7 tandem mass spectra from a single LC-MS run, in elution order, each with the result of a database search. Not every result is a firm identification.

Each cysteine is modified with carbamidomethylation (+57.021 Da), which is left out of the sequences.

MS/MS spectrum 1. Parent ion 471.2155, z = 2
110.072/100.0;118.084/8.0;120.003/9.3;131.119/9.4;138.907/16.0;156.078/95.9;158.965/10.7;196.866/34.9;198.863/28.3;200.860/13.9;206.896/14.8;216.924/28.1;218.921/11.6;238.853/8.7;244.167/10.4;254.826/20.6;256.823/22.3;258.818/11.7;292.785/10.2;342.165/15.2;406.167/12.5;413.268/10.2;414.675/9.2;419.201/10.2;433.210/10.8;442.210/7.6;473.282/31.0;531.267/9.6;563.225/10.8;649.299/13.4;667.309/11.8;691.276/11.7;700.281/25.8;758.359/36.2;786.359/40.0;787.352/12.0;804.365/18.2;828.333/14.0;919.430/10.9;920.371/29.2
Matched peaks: 156.078 (y1), 700.281 (y5), 828.333 (y6), 414.675 (y6^2+), 649.299 (b5), 786.359 (b6), 406.167 (y6-NH3^2+), 758.359 (a6), 110.072 (immonium H)
Best candidate: IQQEQHH plus a sodium ion in place of a proton (+21.982 Da), site not determined
Posterior probability: 0.90
Protein: Mitochondrial import inner membrane translocase subunit TIM13 (TIM13, Q5AF54) | Protein's organism: Candida albicans

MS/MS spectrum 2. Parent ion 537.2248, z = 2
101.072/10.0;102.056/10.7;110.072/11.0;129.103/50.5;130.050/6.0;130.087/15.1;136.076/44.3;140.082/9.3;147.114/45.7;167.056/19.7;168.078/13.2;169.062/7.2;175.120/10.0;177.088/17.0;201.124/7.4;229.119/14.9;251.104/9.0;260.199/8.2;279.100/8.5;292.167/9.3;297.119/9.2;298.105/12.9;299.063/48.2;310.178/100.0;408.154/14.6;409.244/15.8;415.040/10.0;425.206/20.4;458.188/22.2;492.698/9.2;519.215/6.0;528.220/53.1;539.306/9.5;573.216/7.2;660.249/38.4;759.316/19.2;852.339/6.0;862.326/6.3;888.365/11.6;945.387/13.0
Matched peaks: 177.088 (y2), 573.216 (y6), 660.249 (y7), 759.316 (y8), 888.365 (y9), 945.387 (y10), 168.078 (b2-H2O), 169.062 (b2-NH3), 297.119 (b3-H2O), 298.105 (b3-NH3), 101.072 (a1), 528.220 (precursor-H2O^2+), 102.056 (immonium E)
Best candidate: QGEVSDATSSA plus a sodium ion in place of a proton (+21.982 Da), site not determined
Posterior probability: 0.90
Protein: Methylenetetrahydrofolate dehydrogenase [NAD(+)] (CAALFM_C404720WA, A0A1D8PM44) | Protein's organism: Candida albicans

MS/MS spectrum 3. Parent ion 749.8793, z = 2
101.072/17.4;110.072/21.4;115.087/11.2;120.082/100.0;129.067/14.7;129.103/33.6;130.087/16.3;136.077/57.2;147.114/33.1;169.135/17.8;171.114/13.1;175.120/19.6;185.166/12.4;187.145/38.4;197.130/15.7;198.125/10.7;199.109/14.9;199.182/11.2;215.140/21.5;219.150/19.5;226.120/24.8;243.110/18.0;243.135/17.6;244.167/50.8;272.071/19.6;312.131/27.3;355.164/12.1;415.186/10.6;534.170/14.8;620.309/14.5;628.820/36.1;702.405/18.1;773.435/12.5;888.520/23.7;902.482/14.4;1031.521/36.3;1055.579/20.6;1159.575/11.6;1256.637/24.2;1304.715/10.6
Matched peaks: 147.114 (y1), 244.167 (y2), 129.103 (y1-H2O), 130.087 (y1-NH3), 272.071 (b2-NH3), 534.170 (b4-NH3), 101.072 (a1), 120.082 (immonium F), 136.077 (immonium Y)
Best candidate: QCFDLVTGYAVPK as its M+1 isotope
Posterior probability: 0.35

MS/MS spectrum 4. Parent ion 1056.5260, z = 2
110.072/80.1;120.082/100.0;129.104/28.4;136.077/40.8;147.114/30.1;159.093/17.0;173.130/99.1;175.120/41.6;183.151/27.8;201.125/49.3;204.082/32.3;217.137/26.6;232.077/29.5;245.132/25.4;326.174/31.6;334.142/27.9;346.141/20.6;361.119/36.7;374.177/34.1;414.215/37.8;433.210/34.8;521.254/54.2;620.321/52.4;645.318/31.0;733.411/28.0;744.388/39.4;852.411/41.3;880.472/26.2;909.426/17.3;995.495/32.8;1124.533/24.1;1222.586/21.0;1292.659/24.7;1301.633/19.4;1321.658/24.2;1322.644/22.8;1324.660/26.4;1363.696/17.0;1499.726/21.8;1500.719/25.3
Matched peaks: 147.114 (y1), 909.426 (y8), 1222.586 (y11), 1321.658 (y12), 129.104 (y1-H2O), 346.141 (b3-H2O), 120.082 (immonium F)
Best candidate: FTDVNNVVDVVNESDFGLK as its M+1 isotope
Posterior probability: 0.60

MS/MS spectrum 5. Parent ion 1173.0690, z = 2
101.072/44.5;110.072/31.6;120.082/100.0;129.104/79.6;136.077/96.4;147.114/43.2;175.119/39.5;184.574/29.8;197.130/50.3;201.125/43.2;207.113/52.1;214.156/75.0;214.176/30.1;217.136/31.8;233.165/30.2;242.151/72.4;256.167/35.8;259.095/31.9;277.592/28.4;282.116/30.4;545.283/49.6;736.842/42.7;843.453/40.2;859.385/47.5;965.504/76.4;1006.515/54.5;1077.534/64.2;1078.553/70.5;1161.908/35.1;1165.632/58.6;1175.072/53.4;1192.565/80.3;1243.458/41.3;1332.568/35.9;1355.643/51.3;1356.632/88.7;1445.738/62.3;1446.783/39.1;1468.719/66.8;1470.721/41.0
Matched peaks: 175.119 (y1), 545.283 (y5), 843.453 (y8), 1006.515 (y9), 1077.534 (y10), 1192.565 (y11), 1355.643 (y12), 1468.719 (y13), 242.151 (b2), 859.385 (b7-NH3), 101.072 (a1), 214.156 (a2), 136.077 (immonium Y)
Best candidate: QLVEENYLYDAYANLQNAGR as its M+1 isotope
Posterior probability: 0.85
Other candidates: QLVEEN(+0.98)YLYDAYANLQNAGR (confidence 0.05)
Molecular formula: C103H154N28O35 | Bond coverage: 9 of 19 | Protein: Phosphatidylinositol 4,5-bisphosphate-binding protein (SLM2, A0A1D8PPT0) | Protein's organism: Candida albicans

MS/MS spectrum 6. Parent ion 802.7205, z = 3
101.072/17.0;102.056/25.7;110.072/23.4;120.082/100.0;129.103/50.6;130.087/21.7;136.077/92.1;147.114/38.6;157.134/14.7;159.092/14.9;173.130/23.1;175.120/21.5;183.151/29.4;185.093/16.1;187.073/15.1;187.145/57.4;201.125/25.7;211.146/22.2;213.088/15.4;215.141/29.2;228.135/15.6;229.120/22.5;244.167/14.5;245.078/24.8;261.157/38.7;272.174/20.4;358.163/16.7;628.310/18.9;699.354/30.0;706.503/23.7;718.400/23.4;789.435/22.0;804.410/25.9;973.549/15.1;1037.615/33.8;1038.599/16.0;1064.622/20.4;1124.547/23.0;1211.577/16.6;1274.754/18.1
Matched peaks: 147.114 (y1), 261.157 (y2), 628.310 (y5), 699.354 (y6), 1124.547 (y10), 1211.577 (y11), 245.078 (b2), 358.163 (b3), 129.103 (y1-H2O), 130.087 (y1-NH3), 102.056 (a1), 173.130 (internal-SI-CO), 185.093 (internal-SP), 201.125 (internal-SI), 213.088 (internal-PD), 228.135 (internal-VAG), 229.120 (internal-DI), 120.082 (immonium F), 136.077 (immonium Y)
Best candidate: EDIIGMATYSISPDNVAGYFNK as its M+1 isotope
Posterior probability: 0.90
Molecular formula: C107H161N25O36S | Bond coverage: 8 of 21 | Protein: Cox11p (COX11, Q59PA0) | Protein's organism: Candida albicans

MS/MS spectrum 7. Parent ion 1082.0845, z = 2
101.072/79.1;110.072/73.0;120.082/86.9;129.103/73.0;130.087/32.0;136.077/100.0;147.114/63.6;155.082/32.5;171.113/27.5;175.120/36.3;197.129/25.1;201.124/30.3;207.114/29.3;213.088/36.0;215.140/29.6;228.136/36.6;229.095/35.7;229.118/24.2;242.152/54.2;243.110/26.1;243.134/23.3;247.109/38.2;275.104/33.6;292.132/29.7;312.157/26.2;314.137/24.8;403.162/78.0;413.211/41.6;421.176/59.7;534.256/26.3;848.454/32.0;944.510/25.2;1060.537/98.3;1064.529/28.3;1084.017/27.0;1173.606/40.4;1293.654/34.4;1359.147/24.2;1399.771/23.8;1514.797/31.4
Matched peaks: 147.114 (y1), 848.454 (y7), 1060.537 (y9), 1173.606 (y10), 1399.771 (y12), 1514.797 (y13), 421.176 (b3), 534.256 (b4), 129.103 (y1-H2O), 130.087 (y1-NH3), 275.104 (b2-H2O), 403.162 (b3-H2O), 101.072 (immonium Q), 136.077 (immonium Y)
Best candidate: EYQIIDLLLPDLKDDVMK as its M+2 isotope
Posterior probability: 0.90
Molecular formula: C98H161N21O31S | Bond coverage: 8 of 17 | Protein: Small ribosomal subunit protein uS5 (RPS21, Q5A900) | Protein's organism: Candida albicans

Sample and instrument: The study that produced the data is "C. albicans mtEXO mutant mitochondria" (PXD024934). The sample originates from Candida albicans. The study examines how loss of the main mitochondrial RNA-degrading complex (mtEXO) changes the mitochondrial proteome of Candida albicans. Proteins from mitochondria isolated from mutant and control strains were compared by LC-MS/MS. Conditions of this sample: material: isolated mitochondria; extract: FASP trypsin digest. Protein cleavage by trypsin. Run on LTQ Orbitrap Elite, fragmented with HCD.